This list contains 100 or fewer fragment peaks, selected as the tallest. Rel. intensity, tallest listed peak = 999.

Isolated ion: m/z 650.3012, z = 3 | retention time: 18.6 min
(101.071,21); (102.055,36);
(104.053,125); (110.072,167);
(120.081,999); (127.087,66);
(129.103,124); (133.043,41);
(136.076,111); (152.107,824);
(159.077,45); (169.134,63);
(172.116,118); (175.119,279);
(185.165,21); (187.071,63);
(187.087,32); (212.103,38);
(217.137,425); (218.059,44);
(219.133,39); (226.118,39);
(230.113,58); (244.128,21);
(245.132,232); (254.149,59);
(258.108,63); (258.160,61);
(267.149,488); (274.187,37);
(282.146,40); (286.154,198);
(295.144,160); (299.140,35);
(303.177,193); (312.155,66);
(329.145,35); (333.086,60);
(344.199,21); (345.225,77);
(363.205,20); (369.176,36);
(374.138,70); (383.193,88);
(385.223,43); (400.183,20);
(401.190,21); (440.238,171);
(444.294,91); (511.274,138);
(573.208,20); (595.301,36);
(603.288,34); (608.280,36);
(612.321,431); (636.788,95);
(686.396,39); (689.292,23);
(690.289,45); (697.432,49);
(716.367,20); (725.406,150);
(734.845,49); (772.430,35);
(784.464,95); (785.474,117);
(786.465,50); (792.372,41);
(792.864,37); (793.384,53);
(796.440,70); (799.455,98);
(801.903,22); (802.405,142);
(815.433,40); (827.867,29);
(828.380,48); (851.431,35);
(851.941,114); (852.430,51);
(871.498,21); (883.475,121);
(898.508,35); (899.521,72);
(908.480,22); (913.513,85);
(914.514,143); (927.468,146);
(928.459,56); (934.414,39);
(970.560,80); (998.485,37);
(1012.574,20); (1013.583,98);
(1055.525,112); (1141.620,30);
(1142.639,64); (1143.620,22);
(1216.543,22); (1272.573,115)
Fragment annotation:
m/z 101.071: Q immonium
m/z 110.072: H immonium
m/z 120.081: F immonium
m/z 133.043: C(cam) immonium
m/z 159.077: int SA
m/z 175.119: y1
m/z 187.071: int AD
m/z 218.059: int GC(cam)
m/z 254.149: int K(cr)G
m/z 267.149: a2
m/z 286.154: y2-17
m/z 295.144: b2
m/z 303.177: y2
m/z 312.155: int DK(cr)
m/z 333.086: int C(cam)GD
m/z 363.205: y6^2
m/z 369.176: int DK(cr)G
m/z 383.193: int ADK(cr)
m/z 440.238: y3
m/z 511.274: y4
m/z 595.301: y5-17
m/z 608.280: y11^2
m/z 612.321: y5
m/z 636.788: y12^2
m/z 725.406: y6
m/z 734.845: y13^2
m/z 792.372: y14^2
m/z 796.440: y7
m/z 883.475: y8
m/z 1055.525: y10
m/z 1272.573: y12
Sequence: FFADK(cr)GC(cam)GDSAITAHQR, 99%
Molecular formula: C84H125N25O27S
Error: -4.1 ppm
Explained intensity: 47%
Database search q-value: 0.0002
Protein match: Nitrate reductase molybdenum cofactor assembly chaperone NarJ (narJ, P0AF27)
Protein positions: 201-217
Species: Escherichia coli

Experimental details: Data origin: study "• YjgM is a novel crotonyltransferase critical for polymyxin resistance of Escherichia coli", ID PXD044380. The sample is from Escherichia coli. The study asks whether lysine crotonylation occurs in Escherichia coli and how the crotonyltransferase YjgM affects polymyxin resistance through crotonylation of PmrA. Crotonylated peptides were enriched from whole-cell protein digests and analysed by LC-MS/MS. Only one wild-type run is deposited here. The sample: material: whole-cell protein; genotype: wild type; extract: crotonyl-lysine peptide enrichment. Protein digestion was performed with trypsin. Measured on Q Exactive (HCD).